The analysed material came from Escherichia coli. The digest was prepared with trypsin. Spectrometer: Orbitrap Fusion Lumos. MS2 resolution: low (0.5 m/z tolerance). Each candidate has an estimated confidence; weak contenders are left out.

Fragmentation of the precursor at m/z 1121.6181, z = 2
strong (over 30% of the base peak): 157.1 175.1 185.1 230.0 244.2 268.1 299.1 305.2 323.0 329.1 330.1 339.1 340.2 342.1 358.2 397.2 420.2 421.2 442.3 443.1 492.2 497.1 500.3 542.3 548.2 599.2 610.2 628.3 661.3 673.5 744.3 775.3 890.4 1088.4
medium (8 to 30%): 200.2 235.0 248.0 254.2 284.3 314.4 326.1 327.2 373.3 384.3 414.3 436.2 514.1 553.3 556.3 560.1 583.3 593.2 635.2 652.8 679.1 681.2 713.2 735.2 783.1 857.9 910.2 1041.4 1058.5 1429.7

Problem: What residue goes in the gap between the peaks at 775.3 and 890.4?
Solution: With a residue mass of 115.0, aspartate (D) matches the gap of 115.1.

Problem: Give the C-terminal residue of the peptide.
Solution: Lysine, K.

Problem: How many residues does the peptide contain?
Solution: 21 residues long.

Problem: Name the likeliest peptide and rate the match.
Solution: ALNDKGITDILVVDNLKDGTK
Confidence: 99%

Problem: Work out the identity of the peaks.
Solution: 157.1: a2 | 185.1: b2 | 248.0: y2 | 299.1: b3 | 305.2: y3 | 414.3: b4 | 420.2: y4 | 514.1: a5 | 542.3: b5 | 548.2: y5 | 599.2: b6 | 661.3: y6 | 775.3: y7 | 890.4: y8 | 1041.4: b10 | 1088.4: y10 | 1429.7: y13

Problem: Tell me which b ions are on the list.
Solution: b2, b3, b4, b5, b6 and b10.

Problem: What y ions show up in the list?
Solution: y2, y3, y4, y5, y6, y7, y8, y10 and y13.

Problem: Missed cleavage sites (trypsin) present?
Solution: 2: after K5 and K17.

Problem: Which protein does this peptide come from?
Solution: ADP-L-glycero-D-manno-heptose-6-epimerase (hldD, P67911), residues 18 to 38.